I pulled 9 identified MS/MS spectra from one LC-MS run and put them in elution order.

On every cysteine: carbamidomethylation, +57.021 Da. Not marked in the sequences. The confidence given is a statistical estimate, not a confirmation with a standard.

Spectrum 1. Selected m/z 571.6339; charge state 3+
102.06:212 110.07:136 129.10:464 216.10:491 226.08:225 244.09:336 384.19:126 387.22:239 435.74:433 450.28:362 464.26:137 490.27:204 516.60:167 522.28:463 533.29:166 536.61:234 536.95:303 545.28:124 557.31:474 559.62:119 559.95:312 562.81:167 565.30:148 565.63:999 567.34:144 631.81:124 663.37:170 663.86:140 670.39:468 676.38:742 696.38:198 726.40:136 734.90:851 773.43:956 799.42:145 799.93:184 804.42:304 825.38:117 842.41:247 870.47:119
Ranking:
  NEEGRKAGPPPEKRF selected as M+1: confident
Identified fragments:
- y3, 450.28
- y5, 676.38
- y6, 773.43
- y6^2+, 387.22
- y7^2+, 435.74
- y8^2+, 464.26
- y12^2+, 670.39
- y13^2+, 734.90
- y13^3+, 490.27
- y14^2+, 799.42
- y14^3+, 533.29
- b2, 244.09
- b8, 842.41
- b12^2+, 631.81
- y13-NH3^2+, 726.40
- b2-H2O, 226.08
- b7-H2O^2+, 384.19
- b8-NH3, 825.38
- a2, 216.10
- parent-H2O^3+, 565.30
- parent-NH3^3+, 565.63
- imm E, 102.06
- y14^2+ iso1, 799.93

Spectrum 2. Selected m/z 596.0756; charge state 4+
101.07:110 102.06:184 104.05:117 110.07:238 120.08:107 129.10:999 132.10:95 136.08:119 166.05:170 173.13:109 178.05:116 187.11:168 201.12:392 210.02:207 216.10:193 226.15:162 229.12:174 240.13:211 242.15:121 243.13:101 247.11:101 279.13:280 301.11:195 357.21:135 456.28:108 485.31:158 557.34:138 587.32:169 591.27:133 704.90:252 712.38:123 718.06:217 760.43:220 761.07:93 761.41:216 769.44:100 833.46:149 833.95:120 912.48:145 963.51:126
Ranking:
  VEKVMQEQGTHPKFQKPKQL selected as M+1: probable
Identified fragments:
- y1, 132.10
- y4, 485.31
- y9^2+, 557.34
- y12^2+, 704.90
- y14^2+, 833.46
- y18^3+, 718.06
- y19^3+, 761.07
- b2, 229.12
- b3, 357.21
- b4, 456.28
- b5, 587.32
- y2-H2O, 242.15
- y2-NH3, 243.13
- y13-NH3^2+, 760.43
- a2, 201.12
- imm Q, 101.07
- imm E, 102.06
- imm M, 104.05
- imm H, 110.07
- imm F, 120.08
- y19^3+ iso1, 761.41

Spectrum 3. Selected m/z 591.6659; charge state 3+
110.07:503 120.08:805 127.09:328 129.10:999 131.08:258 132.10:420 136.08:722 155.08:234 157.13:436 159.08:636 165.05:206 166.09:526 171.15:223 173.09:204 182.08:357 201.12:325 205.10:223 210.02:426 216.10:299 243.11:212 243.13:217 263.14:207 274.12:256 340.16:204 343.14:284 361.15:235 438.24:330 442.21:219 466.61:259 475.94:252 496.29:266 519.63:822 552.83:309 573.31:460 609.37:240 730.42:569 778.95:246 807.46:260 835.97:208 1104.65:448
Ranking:
  TGGPGGQLPAKAQIHGGIL selected as M+1: probable
Identified fragments:
- y1, 132.10
- y5, 496.29
- y6, 609.37
- y11, 1104.65
- y11^2+, 552.83
- y15^2+, 730.42
- y16^2+, 778.95
- y16^3+, 519.63
- y17^2+, 807.46
- y18^2+, 835.97
- b2, 159.08
- b3, 216.10
- b13-H2O^2+, 573.31
- a2, 131.08
- GGQ internal, 243.11
- PGGQ internal, 340.16
- imm H, 110.07

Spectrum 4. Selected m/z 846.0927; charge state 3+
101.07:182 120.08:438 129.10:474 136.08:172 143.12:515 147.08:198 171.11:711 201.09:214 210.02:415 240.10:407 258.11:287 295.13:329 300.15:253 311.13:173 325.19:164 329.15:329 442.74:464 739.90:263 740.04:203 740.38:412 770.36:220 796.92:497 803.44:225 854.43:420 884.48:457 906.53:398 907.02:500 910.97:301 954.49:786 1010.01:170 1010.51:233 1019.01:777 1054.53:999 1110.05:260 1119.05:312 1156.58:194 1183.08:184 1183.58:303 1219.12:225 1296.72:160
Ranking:
  VAEQAESIDNPLHEAAKRGNLSW selected as M+1: probable
Identified fragments:
- y13^2+, 739.90
- y14^2+, 796.92
- y15^2+, 854.43
- y16^2+, 910.97
- y17^2+, 954.49
- y18^2+, 1019.01
- y19^2+, 1054.53
- y21^2+, 1183.08
- b2, 171.11
- b3, 300.15
- y18-H2O^2+, 1010.01
- y20-NH3^2+, 1110.05
- a2, 143.12
- AE internal, 201.09
- EQ-H2O internal, 240.10
- EQ internal, 258.11
- AEQ-H2O internal, 311.13
- NPL internal, 325.19
- AEQ internal, 329.15
- imm Q, 101.07
- y18-H2O^2+ iso1, 1010.51
- y21^2+ iso1, 1183.58

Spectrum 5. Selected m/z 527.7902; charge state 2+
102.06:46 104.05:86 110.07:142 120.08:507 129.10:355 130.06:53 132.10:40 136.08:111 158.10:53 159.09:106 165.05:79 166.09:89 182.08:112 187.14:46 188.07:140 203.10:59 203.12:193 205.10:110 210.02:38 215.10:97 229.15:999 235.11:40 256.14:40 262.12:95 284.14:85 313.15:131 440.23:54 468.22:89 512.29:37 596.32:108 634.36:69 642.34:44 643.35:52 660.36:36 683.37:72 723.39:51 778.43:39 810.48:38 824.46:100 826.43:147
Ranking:
  MVKPSPWPL: confident
Identified fragments:
- y1, 132.10
- y2, 229.15
- y4, 512.29
- y7, 824.46
- b7, 826.43
- a2, 203.12
- PSPW internal, 468.22
- imm M, 104.05
- imm W, 159.09

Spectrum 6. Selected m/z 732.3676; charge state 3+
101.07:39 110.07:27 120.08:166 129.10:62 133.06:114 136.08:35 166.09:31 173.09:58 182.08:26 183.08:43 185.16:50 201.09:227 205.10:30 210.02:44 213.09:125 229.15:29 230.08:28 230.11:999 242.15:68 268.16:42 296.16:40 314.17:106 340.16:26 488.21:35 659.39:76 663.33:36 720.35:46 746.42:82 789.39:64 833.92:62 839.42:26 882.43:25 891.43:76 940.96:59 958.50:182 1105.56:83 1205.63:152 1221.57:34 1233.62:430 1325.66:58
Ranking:
  EAIVDGGINPDSLRGTHTGVW selected as M+1: probable
Identified fragments:
- y1, 205.10
- y12, 1325.66
- y12^2+, 663.33
- y13^2+, 720.35
- y16^2+, 833.92
- y17^2+, 891.43
- y18^2+, 940.96
- b2, 201.09
- b3, 314.17
- y17-H2O^2+, 882.43
- b2-H2O, 183.08
- b3-H2O, 296.16
- a2, 173.09
- DGG internal, 230.08
- THT internal, 340.16
- imm H, 110.07

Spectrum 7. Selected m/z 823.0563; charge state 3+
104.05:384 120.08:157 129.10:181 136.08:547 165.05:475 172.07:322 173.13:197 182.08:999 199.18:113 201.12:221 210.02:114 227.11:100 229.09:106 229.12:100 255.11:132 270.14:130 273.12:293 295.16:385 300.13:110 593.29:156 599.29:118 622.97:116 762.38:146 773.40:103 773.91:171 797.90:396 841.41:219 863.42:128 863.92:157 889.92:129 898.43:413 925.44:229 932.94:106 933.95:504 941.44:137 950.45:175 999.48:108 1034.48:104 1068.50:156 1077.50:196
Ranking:
  GNTPPPQKKEDDFLNNAMSSLY selected as M+1: probable
Identified fragments:
- y1, 182.08
- y2, 295.16
- b2, 172.07
- b3, 273.12
- b15^2+, 841.41
- b16^2+, 898.43
- b17^2+, 933.95
- b18^2+, 999.48
- b3-H2O, 255.11
- b16-NH3^2+, 889.92
- b17-NH3^2+, 925.44
- b19-NH3^2+, 1034.48
- b20-H2O^2+, 1077.50
- SL-CO internal, 173.13
- SL internal, 201.12
- NN internal, 229.09
- NNA internal, 300.13
- imm M, 104.05
- imm F, 120.08
- imm Y, 136.08

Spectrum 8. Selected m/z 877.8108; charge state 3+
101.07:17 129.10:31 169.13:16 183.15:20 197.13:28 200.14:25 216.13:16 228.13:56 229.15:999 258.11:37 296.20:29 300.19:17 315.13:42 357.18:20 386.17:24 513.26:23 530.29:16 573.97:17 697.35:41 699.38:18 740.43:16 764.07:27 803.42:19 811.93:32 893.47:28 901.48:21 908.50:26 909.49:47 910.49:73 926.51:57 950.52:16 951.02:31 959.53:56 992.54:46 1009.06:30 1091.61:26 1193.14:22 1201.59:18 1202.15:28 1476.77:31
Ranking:
  QVSKSPLWPKENLDPVVVQEGAPL selected as M+1: probable
Identified fragments:
- y2, 229.15
- y3, 300.19
- y22^2+, 1202.15
- b2, 228.13
- b5, 530.29
- b7, 740.43
- b8, 926.51
- b14^2+, 811.93
- b17^2+, 959.53
- b18^2+, 1009.06
- b5-NH3, 513.26
- b8-H2O, 908.50
- b8-NH3, 909.49
- b14-NH3^2+, 803.42
- b16-NH3^2+, 901.48
- b17-H2O^2+, 950.52
- b17-NH3^2+, 951.02
- a1, 101.07
- a2, 200.14
- PV-CO internal, 169.13
- PV internal, 197.13
- SK internal, 216.13
- QE internal, 258.11
- PVV internal, 296.20
- QEG internal, 315.13
- ENL internal, 357.18
- QEGA internal, 386.17
- PKENLD internal, 697.35
- b8-NH3 iso1, 910.49

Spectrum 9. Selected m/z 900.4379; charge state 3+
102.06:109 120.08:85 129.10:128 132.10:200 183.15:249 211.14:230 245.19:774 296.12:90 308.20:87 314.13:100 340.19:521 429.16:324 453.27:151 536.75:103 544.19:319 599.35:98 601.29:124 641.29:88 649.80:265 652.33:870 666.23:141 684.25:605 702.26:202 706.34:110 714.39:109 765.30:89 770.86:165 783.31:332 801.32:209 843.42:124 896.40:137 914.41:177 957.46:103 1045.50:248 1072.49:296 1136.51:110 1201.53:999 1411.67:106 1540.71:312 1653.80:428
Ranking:
  IRVTEDENDEPIEIPSEDDGTVLL selected as M+1: confident
Identified fragments:
- y1, 132.10
- y2, 245.19
- y10, 1045.50
- b5, 599.35
- b7, 843.42
- b8, 957.46
- b9, 1072.49
- b9^2+, 536.75
- b10, 1201.53
- b11^2+, 649.80
- b12, 1411.67
- b12^2+, 706.34
- b13, 1540.71
- b13^2+, 770.86
- b14, 1653.80
- b11-NH3^2+, 641.29
- PI-CO internal, 183.15
- PI internal, 211.14
- PSE-H2O internal, 296.12
- PSE internal, 314.13
- EPI internal, 340.19
- PSED internal, 429.16
- PIEI internal, 453.27
- PSEDD internal, 544.19
- imm E, 102.06

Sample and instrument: Biological source: Homo sapiens. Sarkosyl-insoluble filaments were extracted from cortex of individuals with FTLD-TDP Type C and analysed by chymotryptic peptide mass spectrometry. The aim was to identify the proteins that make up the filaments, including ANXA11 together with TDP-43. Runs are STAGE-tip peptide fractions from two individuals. Sample details: material: prefrontal cortex, sarkosyl-insoluble filament extract; clinical group: FTLD-TDP type C; extract: sarkosyl-insoluble, chymotrypsin digest; fraction: 1. The digestion used chymotrypsin. Instrument: Q Exactive Plus, HCD.